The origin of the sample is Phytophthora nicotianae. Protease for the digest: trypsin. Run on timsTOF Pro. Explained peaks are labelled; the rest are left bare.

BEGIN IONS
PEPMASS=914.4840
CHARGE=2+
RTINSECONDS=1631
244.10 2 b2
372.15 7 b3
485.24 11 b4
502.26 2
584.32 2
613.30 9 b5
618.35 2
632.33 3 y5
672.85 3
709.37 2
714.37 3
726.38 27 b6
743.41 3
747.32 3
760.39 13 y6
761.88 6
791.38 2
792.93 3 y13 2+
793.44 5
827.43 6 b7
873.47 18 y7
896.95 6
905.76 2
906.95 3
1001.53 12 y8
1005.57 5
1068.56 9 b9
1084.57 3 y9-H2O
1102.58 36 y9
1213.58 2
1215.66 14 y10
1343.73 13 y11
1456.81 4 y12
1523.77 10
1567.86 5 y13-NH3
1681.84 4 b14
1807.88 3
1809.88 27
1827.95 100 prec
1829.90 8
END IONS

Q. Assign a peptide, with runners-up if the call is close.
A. DQQLQITQLQEEQVK
Confidence: 0.99

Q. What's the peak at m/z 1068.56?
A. The identity of the m/z 1068.56 peak is b9: the first 9 residues (DQQLQITQL), charge 1+.

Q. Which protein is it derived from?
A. PDZ domain-containing protein (L917_21162, W2K082), residues 936 to 950; it is shared, with other genes numbering 4.

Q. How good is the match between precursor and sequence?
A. Theoretical m/z 914.4760; mass error +8.8 ppm.

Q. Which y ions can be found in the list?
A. y5, y6, y7, y8, y9, y10, y11, y12 and y13.